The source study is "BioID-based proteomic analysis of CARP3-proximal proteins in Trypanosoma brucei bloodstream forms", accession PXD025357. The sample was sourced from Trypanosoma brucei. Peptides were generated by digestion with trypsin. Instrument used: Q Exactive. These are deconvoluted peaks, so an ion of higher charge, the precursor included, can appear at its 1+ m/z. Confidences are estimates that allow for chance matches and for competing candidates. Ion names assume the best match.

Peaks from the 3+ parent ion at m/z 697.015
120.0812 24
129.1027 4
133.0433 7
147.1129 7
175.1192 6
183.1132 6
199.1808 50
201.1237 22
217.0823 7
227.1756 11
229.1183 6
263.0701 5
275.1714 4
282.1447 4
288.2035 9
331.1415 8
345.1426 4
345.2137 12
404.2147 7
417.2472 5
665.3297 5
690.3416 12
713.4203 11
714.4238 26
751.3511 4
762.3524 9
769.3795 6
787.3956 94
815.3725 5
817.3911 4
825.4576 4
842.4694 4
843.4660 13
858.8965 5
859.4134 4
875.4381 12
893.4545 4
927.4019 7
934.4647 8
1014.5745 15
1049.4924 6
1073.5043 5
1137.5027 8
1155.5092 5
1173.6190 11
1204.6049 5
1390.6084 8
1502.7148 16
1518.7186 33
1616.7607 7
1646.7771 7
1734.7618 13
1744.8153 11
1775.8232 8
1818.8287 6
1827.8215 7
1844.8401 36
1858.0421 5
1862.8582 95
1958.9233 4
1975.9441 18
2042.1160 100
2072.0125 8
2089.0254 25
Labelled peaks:
ion	m/z
y1-H2O	129.1027
y1	147.1129
a2	199.1808
b2	227.1756
y3	345.2137
y14-NH3 2+	751.3511
y15-NH3 2+	815.3725
b14	1502.7148
y14	1518.7186
b15	1616.7607
y15	1646.7771
b16	1744.8153
y16	1775.8232
y17-H2O	1844.8401
y17	1862.8582
y18-NH3	1958.9233
y18	1975.9441
precursor	2089.0254
Putative IDs: {"LISEQPVAQNLVGDNQPTK plus a potassium ion in place of a proton (+37.956 Da), site not determined": 0.90}
From protein: Variant surface glycoprotein MITAT 1.2 (P26332) | Residues: 341-359